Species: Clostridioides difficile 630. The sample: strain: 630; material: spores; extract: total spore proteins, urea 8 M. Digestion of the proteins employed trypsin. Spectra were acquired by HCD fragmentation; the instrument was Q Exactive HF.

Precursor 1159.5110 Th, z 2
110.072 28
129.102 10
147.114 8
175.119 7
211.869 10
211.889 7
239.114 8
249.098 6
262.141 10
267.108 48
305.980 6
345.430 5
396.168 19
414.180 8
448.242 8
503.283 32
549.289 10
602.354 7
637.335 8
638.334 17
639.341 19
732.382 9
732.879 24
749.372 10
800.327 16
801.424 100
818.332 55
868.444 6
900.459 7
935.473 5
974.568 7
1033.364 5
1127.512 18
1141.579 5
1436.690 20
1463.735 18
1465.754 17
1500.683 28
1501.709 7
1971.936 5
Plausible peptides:
* HEFTTSDPGM[Oxidation]TYSVAETSVDK [90%]
Molecular formula: C98H148N24O39S
Matched intensity: 49%
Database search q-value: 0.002
Taxon: Clostridioides difficile
Neutral mass: 2317.007 Da
Explained peaks: {"y1": 147.11, "y2": 262.14, "y4": 448.24, "y5": 549.29, "y7": 749.37, "y9": 935.47, "y14": 1500.68, "b2": 267.11, "b3": 414.18, "b7": 818.33, "y1-H2O": 129.10, "y14-CH4SO": 1436.69, "b2-H2O": 249.10, "b3-H2O": 396.17, "b7-H2O": 800.33, "a2": 239.11, "prec-CH4SO++": 1127.51, "immonium H": 110.07}